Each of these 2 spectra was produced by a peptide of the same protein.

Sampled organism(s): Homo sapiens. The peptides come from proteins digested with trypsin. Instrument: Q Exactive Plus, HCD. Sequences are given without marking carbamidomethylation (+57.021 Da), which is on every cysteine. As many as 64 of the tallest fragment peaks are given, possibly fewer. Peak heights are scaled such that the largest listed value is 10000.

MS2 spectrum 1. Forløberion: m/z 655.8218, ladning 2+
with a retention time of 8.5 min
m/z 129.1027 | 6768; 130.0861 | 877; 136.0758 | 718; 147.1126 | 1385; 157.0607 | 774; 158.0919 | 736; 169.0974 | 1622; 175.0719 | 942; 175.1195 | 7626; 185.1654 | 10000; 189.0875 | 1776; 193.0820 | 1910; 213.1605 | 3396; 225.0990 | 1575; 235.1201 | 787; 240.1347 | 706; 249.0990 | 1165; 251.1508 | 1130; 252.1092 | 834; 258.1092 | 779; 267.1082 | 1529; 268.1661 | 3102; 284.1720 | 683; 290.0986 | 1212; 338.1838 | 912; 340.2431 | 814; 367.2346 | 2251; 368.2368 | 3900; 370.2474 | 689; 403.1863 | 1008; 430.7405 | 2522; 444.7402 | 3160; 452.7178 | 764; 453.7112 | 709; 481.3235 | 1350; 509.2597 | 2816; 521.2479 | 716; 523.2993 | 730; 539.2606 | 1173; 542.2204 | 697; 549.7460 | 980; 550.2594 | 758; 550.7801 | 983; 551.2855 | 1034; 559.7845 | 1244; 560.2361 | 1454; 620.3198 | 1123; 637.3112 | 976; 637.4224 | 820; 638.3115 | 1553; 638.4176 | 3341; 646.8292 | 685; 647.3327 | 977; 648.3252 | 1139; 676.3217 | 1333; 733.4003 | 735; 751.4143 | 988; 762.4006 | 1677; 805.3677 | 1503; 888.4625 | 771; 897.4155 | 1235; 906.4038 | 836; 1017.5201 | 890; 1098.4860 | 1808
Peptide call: LVSNHSLHETSS
Est. probability: 99%
Fragment annotation: 193.0820: y2 +SS, 560.2361: y5 +HET, 897.4155: y8 +HSL, 1098.4860: y10 +SN, 549.7460: y10 2+, 213.1605: b2 +LV, 551.2855: b5 +SNH, 751.4143: b7 +SL, 888.4625: b8 +H, 444.7402: b8 2+, 1017.5201: b9 +E, 509.2597: b9 2+, 559.7845: b10 2+ +T, 175.0719: y2-H2O, 542.2204: y5-H2O, 620.3198: b6-H2O, 733.4003: b7-H2O, 550.7801: b10-H2O 2+, 185.1654: a2, 523.2993: a5, 338.1838: int. HSL

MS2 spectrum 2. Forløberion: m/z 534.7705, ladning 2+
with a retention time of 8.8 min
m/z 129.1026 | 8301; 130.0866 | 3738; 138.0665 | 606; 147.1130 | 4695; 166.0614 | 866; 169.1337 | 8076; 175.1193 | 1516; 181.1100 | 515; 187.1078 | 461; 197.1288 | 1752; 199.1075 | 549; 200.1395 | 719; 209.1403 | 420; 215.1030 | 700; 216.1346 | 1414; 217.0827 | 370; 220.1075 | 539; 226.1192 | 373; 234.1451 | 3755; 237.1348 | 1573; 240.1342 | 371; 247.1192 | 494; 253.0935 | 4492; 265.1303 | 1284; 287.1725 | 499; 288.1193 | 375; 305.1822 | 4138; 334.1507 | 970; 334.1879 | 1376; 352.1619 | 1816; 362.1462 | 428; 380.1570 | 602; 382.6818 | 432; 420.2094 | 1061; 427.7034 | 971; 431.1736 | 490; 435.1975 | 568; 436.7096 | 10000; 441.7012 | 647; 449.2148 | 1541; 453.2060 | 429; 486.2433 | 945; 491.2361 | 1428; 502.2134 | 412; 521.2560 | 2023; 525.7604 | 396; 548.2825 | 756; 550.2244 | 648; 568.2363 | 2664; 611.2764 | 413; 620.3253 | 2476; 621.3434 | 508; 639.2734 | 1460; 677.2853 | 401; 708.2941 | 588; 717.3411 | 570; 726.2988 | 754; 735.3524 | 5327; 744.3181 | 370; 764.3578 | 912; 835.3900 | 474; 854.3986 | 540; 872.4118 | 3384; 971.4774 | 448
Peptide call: PVHDVTDASK
Est. probability: 99%
Fragment annotation: 147.1130: y1 +K, 234.1451: y2 +S, 305.1822: y3 +A, 420.2094: y4 +D, 521.2560: y5 +T, 620.3253: y6 +V, 735.3524: y7 +D, 872.4118: y8 +H, 436.7096: y8 2+, 971.4774: y9 +V, 486.2433: y9 2+, 197.1288: b2 +PV, 334.1879: b3 +H, 449.2148: b4 +D, 548.2825: b5 +V, 764.3578: b7 +TD, 382.6818: b7 2+, 835.3900: b8 +A, 129.1026: y1-H2O, 130.0866: y1-NH3, 216.1346: y2-H2O, 287.1725: y3-H2O, 717.3411: y7-H2O, 854.3986: y8-H2O, 427.7034: y8-H2O 2+, 169.1337: a2, 525.7604: p-H2O 2+, 187.1078: int. DV-CO, 209.1403: int. VH-CO, 215.1030: int. DV, 217.0827: int. TD, 237.1348: int. VH, 253.0935: int. HD, 288.1193: int. TDA, 352.1619: int. VHD, 453.2060: int. HDVT

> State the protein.
Filamin-A (FLNA, P21333).